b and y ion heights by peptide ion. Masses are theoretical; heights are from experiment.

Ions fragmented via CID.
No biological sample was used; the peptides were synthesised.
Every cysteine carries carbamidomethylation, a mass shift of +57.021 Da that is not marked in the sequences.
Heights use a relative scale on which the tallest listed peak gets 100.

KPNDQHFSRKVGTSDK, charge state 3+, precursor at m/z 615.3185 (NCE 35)
(226.155, 1) b2+
(262.140, 1) y2+
(340.198, 1) b3+
(349.172, 2) y3+
(360.675, 1) b6++
(445.756, 1) y8++
(450.219, 1) y4+
(455.225, 17) b4+
(489.272, 6) y9++
(507.241, 3) y5+
(555.776, 13) b9++
(583.283, 28) b5+
(606.309, 45) y6+
(631.336, 11) y11++
(669.357, 4) b11++
(695.365, 25) y12++
(697.868, 5) b12++
(734.404, 2) y7+
(748.392, 1) b13++
(752.879, 8) y13++
(791.908, 2) b14++
(809.900, 18) y14++
(849.421, 59) b15++
(858.427, 100) y15++
(977.537, 1) y9+

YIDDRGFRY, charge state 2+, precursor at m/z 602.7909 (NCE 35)
(182.081, 1) y1+
(277.155, 2) b2+
(332.158, 1) b5++
(338.182, 1) y2+
(349.690, 44) y5++
(392.182, 1) b3+
(407.204, 64) y6++
(434.203, 1) b7++
(464.717, 6) y7++
(485.251, 1) y3+
(507.209, 2) b4+
(512.254, 16) b8++
(521.259, 100) y8++
(542.272, 7) y4+
(663.310, 3) b5+
(698.373, 1) y5+
(720.331, 1) b6+
(813.400, 1) y6+
(867.400, 2) b7+
(928.427, 1) y7+
(1023.501, 1) b8+
(1041.511, 1) y8+

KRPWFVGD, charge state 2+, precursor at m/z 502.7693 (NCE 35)
(191.066, 21) y2+
(285.203, 32) b2+
(290.135, 13) y3+
(358.206, 7) b5++
(382.256, 1) b3+
(407.740, 100) b6++
(436.250, 36) b7++
(437.203, 7) y4+
(568.335, 17) b4+
(623.282, 1) y5+
(715.404, 41) b5+
(720.335, 49) y6+
(814.472, 42) b6+
(871.494, 3) b7+
(876.436, 7) y7+

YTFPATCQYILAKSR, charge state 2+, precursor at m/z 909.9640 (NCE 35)
(262.151, 1) y2+
(265.118, 1) b2+
(390.246, 3) y3+
(412.187, 1) b3+
(461.283, 6) y4+
(509.239, 1) b4+
(569.805, 1) y9++
(574.367, 8) y5+
(580.277, 1) b5+
(620.329, 5) y10++
(655.848, 3) y11++
(681.324, 1) b6+
(687.451, 6) y6+
(704.374, 100) y12++
(777.909, 50) y13++
(779.392, 8) b13++
(828.432, 6) y14++
(841.355, 1) b7+
(850.515, 6) y7+
(969.413, 1) b8+
(978.573, 5) y8+
(1132.477, 1) b9+
(1138.604, 9) y9+
(1239.651, 8) y10+
(1245.561, 1) b10+
(1310.688, 4) y11+
(1358.645, 1) b11+
(1407.741, 17) y12+
(1429.682, 1) b12+
(1554.810, 1) y13+
(1557.777, 1) b13+
(1644.809, 1) b14+
(1655.857, 1) y14+

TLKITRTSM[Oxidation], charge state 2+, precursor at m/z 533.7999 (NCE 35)
(166.053, 3) y1+
(215.139, 4) b2+
(253.085, 2) y2+
(279.186, 1) b5++
(306.145, 1) y5++
(343.234, 6) b3+
(354.133, 2) y3+
(357.237, 1) b6++
(362.687, 1) y6++
(407.761, 1) b7++
(426.734, 100) y7++
(451.277, 6) b8++
(456.318, 23) b4+
(483.276, 7) y8++
(510.234, 9) y4+
(557.366, 2) b5+
(611.282, 43) y5+
(713.467, 3) b6+
(724.366, 55) y6+
(814.515, 2) b7+
(852.461, 18) y7+
(901.547, 5) b8+

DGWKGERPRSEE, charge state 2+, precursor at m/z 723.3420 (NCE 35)
(277.103, 1) y2+
(337.151, 1) b6++
(359.135, 1) b3+
(364.135, 1) y3+
(387.199, 1) y6++
(415.201, 1) b7++
(463.728, 1) b8++
(480.231, 1) y8++
(487.230, 1) b4+
(520.236, 1) y4+
(541.778, 2) b9++
(544.251, 2) b5+
(544.278, 2) y9++
(585.294, 1) b10++
(617.289, 5) y5+
(637.318, 2) y10++
(649.815, 7) b11++
(665.829, 100) y11++
(673.294, 3) b6+
(773.390, 4) y6+
(829.395, 2) b7+
(902.433, 1) y7+
(926.448, 1) b8+
(959.454, 1) y8+
(1082.549, 1) b9+
(1087.549, 1) y9+
(1169.581, 1) b10+
(1298.624, 1) b11+

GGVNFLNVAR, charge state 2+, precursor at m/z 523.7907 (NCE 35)
(175.119, 9) y1+
(214.119, 11) b3+
(246.156, 26) y2+
(328.162, 9) b4+
(345.224, 16) y3+
(360.214, 1) y6++
(417.235, 15) y7++
(459.267, 69) y4+
(466.769, 16) y8++
(475.230, 30) b5+
(495.280, 5) y9++
(572.352, 100) y5+
(588.314, 18) b6+
(702.357, 5) b7+
(719.420, 36) y6+
(801.425, 13) b8+
(833.463, 42) y7+
(872.462, 12) b9+
(932.531, 1) y8+
(989.553, 1) y9+

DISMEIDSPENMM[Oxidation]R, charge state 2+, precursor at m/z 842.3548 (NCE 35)
(316.150, 2) b3+
(322.154, 5) y2+
(440.686, 1) y7++
(447.191, 2) b4+
(453.195, 8) y3+
(498.200, 1) y8++
(554.742, 1) y9++
(567.238, 11) y4+
(576.233, 30) b5+
(619.263, 3) y10++
(684.783, 11) y11++
(689.317, 34) b6+
(696.280, 7) y5+
(728.299, 44) y12++
(784.841, 1) y13++
(793.333, 100) y6+
(804.344, 38) b7+
(880.365, 76) y7+
(891.376, 47) b8+
(988.429, 1) b9+
(995.392, 81) y8+
(1108.476, 40) y9+
(1117.472, 7) b10+
(1231.515, 5) b11+
(1237.519, 21) y10+
(1362.555, 7) b12+
(1368.559, 3) y11+
(1455.591, 2) y12+
(1509.591, 9) b13+

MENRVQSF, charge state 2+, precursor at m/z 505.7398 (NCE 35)
(166.086, 24) y1+
(253.118, 16) y2+
(261.090, 2) b2+
(266.121, 1) b4++
(375.133, 2) b3+
(379.684, 11) b6++
(381.177, 2) y3+
(423.200, 100) b7++
(440.220, 18) y7++
(480.245, 11) y4+
(531.234, 1) b4+
(630.303, 4) b5+
(636.346, 2) y5+
(750.389, 2) y6+
(758.361, 14) b6+
(845.393, 32) b7+
(879.432, 1) y7+

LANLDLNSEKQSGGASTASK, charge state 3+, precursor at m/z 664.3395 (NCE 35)
(185.128, 1) b2+
(203.618, 1) y4++
(234.145, 1) y2+
(247.134, 1) y5++
(299.171, 6) b3+
(305.182, 1) y3+
(311.164, 1) y7++
(339.674, 1) y8++
(383.190, 1) y9++
(406.230, 1) y4+
(412.255, 5) b4+
(447.220, 2) y10++
(493.262, 6) y5+
(511.267, 5) y11++
(527.282, 5) b5+
(549.793, 1) b10++
(564.299, 4) y6+
(575.789, 3) y12++
(613.822, 9) b11++
(619.305, 8) y13++
(621.320, 13) y7+
(640.366, 6) b6+
(657.338, 3) b12++
(676.326, 13) y14++
(678.342, 23) y8+
(685.849, 6) b13++
(714.360, 2) b14++
(732.868, 20) y15++
(749.878, 5) b15++
(754.409, 2) b7+
(765.374, 15) y9+
(790.382, 58) y16++
(793.394, 1) b16++
(841.441, 1) b8+
(843.918, 1) b17++
(846.924, 26) y17++
(879.437, 1) b18++
(893.432, 4) y10+
(903.945, 100) y18++
(922.953, 1) b19++
(939.464, 21) y19++
(970.484, 2) b9+
(1021.527, 1) y11+
(1098.579, 3) b10+
(1226.638, 1) b11+
(1237.602, 1) y13+
(1313.670, 1) b12+
(1351.645, 1) y14+
(1370.691, 1) b13+
(1464.729, 1) y15+
(1498.750, 1) b15+
(1579.756, 1) y16+

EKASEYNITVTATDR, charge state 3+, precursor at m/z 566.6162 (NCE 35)
(175.119, 17) y1+
(258.145, 8) b2+
(273.132, 6) b5++
(282.143, 13) y5++
(290.146, 11) y2+
(329.182, 4) b3+
(331.677, 11) y6++
(354.664, 1) b6++
(382.201, 19) y7++
(391.194, 61) y3+
(411.685, 9) b7++
(416.214, 8) b4+
(438.743, 12) y8++
(462.231, 88) y4+
(468.227, 45) b8++
(495.764, 10) y9++
(518.751, 45) b9++
(545.257, 88) b5+
(563.278, 12) y5+
(577.296, 2) y10++
(618.809, 48) b11++
(641.817, 2) y11++
(654.328, 31) b12++
(662.347, 86) y6+
(685.333, 5) y12++
(704.851, 14) b13++
(708.320, 11) b6+
(762.365, 13) b14++
(763.394, 100) y7+
(784.899, 11) y14++
(822.363, 21) b7+
(876.479, 4) y8+
(935.447, 29) b8+
(990.521, 2) y9+
(1036.495, 11) b9+
(1135.563, 6) b10+
(1236.611, 1) b11+

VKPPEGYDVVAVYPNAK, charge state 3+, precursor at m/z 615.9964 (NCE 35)
(215.126, 1) y4++
(218.150, 1) y2+
(228.171, 9) b2+
(276.163, 1) b5++
(296.658, 3) y5++
(304.674, 1) b6++
(325.223, 1) b3+
(332.193, 1) y3+
(346.192, 5) y6++
(381.711, 10) y7++
(386.205, 1) b7++
(429.246, 49) y4+
(431.245, 19) y8++
(443.719, 2) b8++
(480.779, 2) y9++
(493.253, 10) b9++
(542.787, 20) b10++
(551.319, 2) b5+
(578.306, 34) b11++
(592.309, 98) y5+
(608.340, 2) b6+
(627.840, 7) b12++
(691.377, 91) y6+
(709.372, 12) b13++
(712.856, 1) y13++
(761.383, 1) y14++
(762.414, 100) y7+
(771.404, 2) b7+
(809.909, 50) y15++
(850.438, 2) b16++
(861.483, 17) y8+
(873.957, 1) y16++
(886.430, 6) b8+
(960.551, 1) y9+
(985.499, 24) b9+
(1075.578, 1) y10+
(1084.567, 15) b10+
(1155.604, 7) b11+
(1254.673, 1) b12+

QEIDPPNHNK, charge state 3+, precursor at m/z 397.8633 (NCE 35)
(131.081, 1) y2++
(147.113, 1) y1+
(199.611, 1) y3++
(256.632, 1) y4++
(258.108, 1) b2+
(261.156, 1) y2+
(305.159, 3) y5++
(353.685, 100) y6++
(371.193, 1) b3+
(411.199, 7) y7++
(466.217, 1) b8++
(486.219, 16) b4+
(512.258, 1) y4+
(523.239, 1) b9++
(532.262, 1) y9++
(583.272, 2) b5+
(609.310, 1) y5+
(706.363, 1) y6+
(934.474, 1) y8+